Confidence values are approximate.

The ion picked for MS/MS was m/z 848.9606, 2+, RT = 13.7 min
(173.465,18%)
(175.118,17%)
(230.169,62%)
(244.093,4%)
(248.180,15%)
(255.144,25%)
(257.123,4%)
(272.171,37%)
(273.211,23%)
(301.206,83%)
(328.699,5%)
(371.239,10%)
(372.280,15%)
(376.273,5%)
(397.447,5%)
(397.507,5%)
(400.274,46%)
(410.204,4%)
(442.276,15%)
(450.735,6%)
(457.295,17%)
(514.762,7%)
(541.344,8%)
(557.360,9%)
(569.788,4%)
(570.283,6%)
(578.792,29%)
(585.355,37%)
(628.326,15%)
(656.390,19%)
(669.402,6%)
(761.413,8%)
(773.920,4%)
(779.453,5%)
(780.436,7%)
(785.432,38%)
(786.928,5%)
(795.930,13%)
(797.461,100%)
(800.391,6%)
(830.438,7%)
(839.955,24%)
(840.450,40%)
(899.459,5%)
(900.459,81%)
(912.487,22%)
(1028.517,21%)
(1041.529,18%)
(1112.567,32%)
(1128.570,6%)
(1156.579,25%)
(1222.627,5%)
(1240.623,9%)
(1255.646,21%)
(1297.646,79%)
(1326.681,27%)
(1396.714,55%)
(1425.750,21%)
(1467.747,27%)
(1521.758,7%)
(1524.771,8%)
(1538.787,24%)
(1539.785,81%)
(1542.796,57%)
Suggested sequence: [TMT6plex]-AVGQAEDQQVAVPR [secure, 99%]
Modified residues: a TMT 6/10/11-plex tag on the N-terminus
Theoretical neutral mass: 1695.9107 Da
Mass error: -2.4 ppm
Matched intensity: 73%
Bonds covered: 13 of 13
Source protein: Putative acetoacetyl-CoA protein (CTHT_0029310, G0S843)
Residues: 2-15
Observed mass: 1695.907 Da
Fragment annotation: 175.118 = y1 +R, 272.171 = y2 +P, 371.239 = y3 +V, 442.276 = y4 +A, 541.344 = y5 +V, 669.402 = y6 +Q, 797.461 = y7 +Q, 912.487 = y8 +D, 1041.529 = y9 +E, 1112.567 = y10 +A, 1240.623 = y11 +Q, 1297.646 = y12 +G, 1396.714 = y13 +V, 301.206 = b1 +[TMT6plex]-A, 400.274 = b2 +V, 457.295 = b3 +G, 585.355 = b4 +Q, 656.390 = b5 +A, 785.432 = b6 +E, 900.459 = b7 +D, 1028.517 = b8 +Q, 1156.579 = b9 +Q, 1255.646 = b10 +V, 1326.681 = b11 +A, 1425.750 = b12 +V, 255.144 = y2-NH3, 780.436 = y7-NH3, 273.211 = a1, 372.280 = a2, 557.360 = a4, 839.955 = precursor-H2O 2+, 840.450 = precursor-NH3 2+, 244.093 = DQ internal, 257.123 = QQ internal, 230.169 = tag ion

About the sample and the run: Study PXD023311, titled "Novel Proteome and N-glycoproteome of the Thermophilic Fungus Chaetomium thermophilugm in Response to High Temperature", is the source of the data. Sample: Thermochaetoides thermophila. Digestion of the proteins employed trypsin. The measurements used Q Exactive Plus as the mass spectrometer and HCD for fragmentation.